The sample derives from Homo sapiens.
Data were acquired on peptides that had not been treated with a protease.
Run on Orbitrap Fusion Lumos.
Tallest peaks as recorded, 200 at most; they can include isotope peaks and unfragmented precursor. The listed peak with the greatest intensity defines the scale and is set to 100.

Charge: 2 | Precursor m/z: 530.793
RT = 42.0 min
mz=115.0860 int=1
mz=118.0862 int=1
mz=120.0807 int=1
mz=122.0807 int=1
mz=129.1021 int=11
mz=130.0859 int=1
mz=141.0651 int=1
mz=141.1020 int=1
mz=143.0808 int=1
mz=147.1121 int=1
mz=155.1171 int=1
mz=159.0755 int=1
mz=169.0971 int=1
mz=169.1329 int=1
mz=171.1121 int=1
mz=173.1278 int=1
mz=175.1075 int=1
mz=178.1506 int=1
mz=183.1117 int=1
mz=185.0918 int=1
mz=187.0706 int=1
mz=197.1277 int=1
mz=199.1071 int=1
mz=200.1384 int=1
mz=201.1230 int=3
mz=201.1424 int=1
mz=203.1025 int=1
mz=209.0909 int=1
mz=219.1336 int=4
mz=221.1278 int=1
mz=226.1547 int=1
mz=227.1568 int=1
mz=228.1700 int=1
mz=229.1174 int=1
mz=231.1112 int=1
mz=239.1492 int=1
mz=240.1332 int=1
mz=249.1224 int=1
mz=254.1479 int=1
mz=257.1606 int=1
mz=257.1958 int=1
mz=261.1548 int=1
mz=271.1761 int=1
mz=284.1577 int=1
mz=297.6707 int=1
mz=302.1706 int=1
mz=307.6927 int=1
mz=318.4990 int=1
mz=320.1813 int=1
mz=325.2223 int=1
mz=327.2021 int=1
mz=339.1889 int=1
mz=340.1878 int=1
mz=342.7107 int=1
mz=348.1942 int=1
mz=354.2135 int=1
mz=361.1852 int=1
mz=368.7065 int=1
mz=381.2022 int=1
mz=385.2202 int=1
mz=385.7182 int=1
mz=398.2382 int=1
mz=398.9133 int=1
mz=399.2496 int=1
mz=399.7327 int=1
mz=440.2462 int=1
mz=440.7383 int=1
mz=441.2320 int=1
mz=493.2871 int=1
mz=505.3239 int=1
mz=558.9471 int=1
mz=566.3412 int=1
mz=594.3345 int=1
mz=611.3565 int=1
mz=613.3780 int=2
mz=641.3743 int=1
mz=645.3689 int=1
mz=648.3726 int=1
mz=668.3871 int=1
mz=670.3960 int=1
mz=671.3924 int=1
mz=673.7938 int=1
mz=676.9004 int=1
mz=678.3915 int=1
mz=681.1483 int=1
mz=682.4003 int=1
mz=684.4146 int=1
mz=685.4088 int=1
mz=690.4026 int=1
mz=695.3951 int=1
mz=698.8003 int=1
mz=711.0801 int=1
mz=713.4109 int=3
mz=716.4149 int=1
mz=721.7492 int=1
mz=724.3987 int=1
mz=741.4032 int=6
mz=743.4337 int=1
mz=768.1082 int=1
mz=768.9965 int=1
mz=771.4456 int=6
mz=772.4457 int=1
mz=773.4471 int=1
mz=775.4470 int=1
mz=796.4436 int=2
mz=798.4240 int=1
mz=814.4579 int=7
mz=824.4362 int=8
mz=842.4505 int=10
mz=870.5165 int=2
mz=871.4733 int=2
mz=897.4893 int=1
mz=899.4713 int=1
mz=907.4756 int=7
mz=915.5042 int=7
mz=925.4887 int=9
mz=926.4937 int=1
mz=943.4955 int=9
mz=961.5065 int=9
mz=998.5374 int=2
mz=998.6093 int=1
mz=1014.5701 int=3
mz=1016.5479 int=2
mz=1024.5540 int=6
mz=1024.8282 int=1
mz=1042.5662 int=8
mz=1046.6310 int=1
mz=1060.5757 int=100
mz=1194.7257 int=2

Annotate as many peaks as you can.
118.0862 is y1, 120.0807 is imm F, 201.1230 is y2-H2O, 209.0909 is b2, 219.1336 is y2, 297.6707 is b5²⁺, 302.1706 is y3-H2O, 320.1813 is y3, 493.2871 is b4, 566.3412 is a5, 594.3345 is b5, 713.4109 is a6, 724.3987 is y6, 741.4032 is b6, 814.4579 is a7, 824.4362 is b7-H2O, 842.4505 is b7, 915.5042 is a8, 925.4887 is b8-H2O, 926.4937 is b8-H2O M+1, 943.4955 is b8, 1060.5757 is precursor

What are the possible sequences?
[Gln->pyro-Glu]-QPKRTFTTV
Conf.: confident

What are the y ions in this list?
y1, y2, y3 and y6.

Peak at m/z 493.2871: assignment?
The annotation at m/z 493.2871 is b4, which stands for the first 4 residues (QPKR), charge 1+.